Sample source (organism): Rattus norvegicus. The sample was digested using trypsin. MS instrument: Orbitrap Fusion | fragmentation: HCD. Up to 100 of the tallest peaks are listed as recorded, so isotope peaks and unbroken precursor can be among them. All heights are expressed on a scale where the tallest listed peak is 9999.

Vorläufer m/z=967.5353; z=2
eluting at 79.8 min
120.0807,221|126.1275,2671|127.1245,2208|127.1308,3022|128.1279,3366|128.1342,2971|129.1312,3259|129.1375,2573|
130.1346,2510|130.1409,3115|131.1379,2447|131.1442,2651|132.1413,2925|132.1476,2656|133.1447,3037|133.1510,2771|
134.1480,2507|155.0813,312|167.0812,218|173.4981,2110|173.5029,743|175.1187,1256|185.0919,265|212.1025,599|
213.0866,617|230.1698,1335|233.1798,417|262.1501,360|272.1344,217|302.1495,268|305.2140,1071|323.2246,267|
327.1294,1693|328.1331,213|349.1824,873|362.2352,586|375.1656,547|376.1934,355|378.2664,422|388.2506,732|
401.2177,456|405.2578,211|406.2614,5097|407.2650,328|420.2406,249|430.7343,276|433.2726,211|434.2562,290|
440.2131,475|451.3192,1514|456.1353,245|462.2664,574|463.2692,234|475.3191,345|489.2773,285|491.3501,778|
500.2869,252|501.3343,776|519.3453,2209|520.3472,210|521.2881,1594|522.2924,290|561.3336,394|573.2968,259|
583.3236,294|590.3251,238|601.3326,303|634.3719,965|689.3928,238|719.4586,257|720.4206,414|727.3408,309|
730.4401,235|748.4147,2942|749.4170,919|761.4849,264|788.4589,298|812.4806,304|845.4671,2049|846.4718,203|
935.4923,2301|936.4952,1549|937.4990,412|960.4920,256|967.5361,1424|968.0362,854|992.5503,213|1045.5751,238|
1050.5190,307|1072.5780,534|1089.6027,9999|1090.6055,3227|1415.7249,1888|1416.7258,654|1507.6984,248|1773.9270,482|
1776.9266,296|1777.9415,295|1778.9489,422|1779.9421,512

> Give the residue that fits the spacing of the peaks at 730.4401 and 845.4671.
The gap comes to 115.0270. The residue that fits is aspartate (D), residue mass 115.0269.

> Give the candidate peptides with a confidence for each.
[TMTpro]-TIPNDPGFVVTLSNR (prob. 0.99)

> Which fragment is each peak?
120.0807: imm. F
126.1275: reporter ion
127.1245: reporter ion
127.1308: reporter ion
128.1279: reporter ion
128.1342: reporter ion
129.1312: reporter ion
129.1375: reporter ion
130.1346: reporter ion
130.1409: reporter ion
131.1379: reporter ion
131.1442: reporter ion
132.1413: reporter ion
132.1476: reporter ion
133.1447: reporter ion
133.1510: reporter ion
134.1480: reporter ion
155.0813: internal-PG
175.1187: y1
185.0919: internal-DP-CO
212.1025: internal-PN
213.0866: internal-DP
272.1344: y2-NH3
302.1495: internal-PGF
305.2140: intact tag
327.1294: internal-PND
328.1331: internal-PND M+1
376.1934: y3
378.2664: a1
401.2177: internal-PGFV
406.2614: b1
407.2650: b1 M+1
440.2131: internal-IPND
489.2773: y4
491.3501: a2
500.2869: internal-PGFVV
501.3343: b2-H2O
519.3453: b2
520.3472: b2 M+1
573.2968: y5-NH3
590.3251: y5
601.3326: internal-PGFVVT
689.3928: y6
730.4401: b4
788.4589: y7
845.4671: b5
846.4718: b5 M+1
967.5361: prec(2+)
968.0362: prec(2+) M+1
992.5503: y9
1072.5780: y10-NH3
1089.6027: y10
1090.6055: y10 M+1
1415.7249: y13
1416.7258: y13 M+1

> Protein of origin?
Ubiquitin carboxyl-terminal hydrolase 7 (Usp7, Q4VSI4), residues 803 to 817.